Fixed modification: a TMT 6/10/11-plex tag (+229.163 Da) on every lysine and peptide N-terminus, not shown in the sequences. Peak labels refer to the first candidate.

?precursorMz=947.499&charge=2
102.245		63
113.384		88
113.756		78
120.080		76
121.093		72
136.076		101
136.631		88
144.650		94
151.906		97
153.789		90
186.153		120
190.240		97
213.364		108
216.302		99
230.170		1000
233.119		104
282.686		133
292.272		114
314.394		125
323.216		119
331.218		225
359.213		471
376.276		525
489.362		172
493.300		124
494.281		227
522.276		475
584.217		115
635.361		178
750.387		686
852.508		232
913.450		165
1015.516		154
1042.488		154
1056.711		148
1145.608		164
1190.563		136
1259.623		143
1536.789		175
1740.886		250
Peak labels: y(1) +K (376.276) | y(2) +L (489.362) | y(5) +FSE (852.508) | b(1) +E (359.213) | b(2) +Y (522.276) | b(3) +I (635.361) | b(4) +D (750.387) | b(5) +Y (913.450) | b(6) +E (1042.488) | a(1) (331.218) | a(2) (494.281) | imm F (120.080) | imm Y (136.076) | cleaved tag (230.170)
Candidate sequences:
- EYIDYEFSELK - 99%
Modified residues: only the fixed ones
Elemental formula: C83[13C]8H134N14[15N]2O27
Backbone bonds with an ion: 8 of 10
Precursor neutral mass: 1892.983 Da
Order not fixed by the main ion series: F7-E9

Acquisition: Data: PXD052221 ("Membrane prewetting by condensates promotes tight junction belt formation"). Material from Canis lupus familiaris was analysed. The sample: strain: MDCK-II. Digestion was done with trypsin. MS instrument: Orbitrap Fusion Lumos.